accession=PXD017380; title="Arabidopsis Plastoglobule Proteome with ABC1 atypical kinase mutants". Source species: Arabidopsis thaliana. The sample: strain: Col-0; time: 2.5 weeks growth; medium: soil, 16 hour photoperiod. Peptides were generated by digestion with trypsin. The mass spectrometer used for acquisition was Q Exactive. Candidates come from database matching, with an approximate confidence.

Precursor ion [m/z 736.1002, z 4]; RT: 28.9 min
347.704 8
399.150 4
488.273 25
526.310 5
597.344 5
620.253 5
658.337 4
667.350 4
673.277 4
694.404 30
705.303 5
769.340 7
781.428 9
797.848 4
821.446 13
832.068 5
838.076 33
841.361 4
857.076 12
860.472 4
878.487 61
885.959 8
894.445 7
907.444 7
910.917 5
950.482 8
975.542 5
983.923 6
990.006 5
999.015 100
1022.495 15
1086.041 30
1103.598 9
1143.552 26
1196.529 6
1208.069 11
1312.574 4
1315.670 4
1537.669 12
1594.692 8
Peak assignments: 526.310 [y4], 597.344 [y5], 694.404 [y6], 347.704 [y6++], 781.428 [y7], 878.487 [y8], 975.542 [y9], 488.273 [y9++], 1103.598 [y11], 1315.670 [y13], 658.337 [y13++], 821.446 [y16++], 885.959 [y17++], 950.482 [y18++], 999.015 [y19++], 1086.041 [y20++], 1143.552 [y21++], 1208.069 [y22++], 838.076 [y23+++], 857.076 [y24+++], 983.923 [b19++], 860.472 [y8-H2O], 990.006 [y19-H2O++], 399.150 [int GPED]
Assignment: VDASGPEDC[+71.0371]PEEGRLPDAGPPSPATHLR, probability 0.90
Modifications: propionamide on C9 | Chemical formula: C123H193N37O45S | Bond coverage: 17 of 27 | Precursor neutral mass: 2940.372 Da | Stretches of unproven order: V1-S4, G13-L15, P16-D17, A18-G19, T25-R28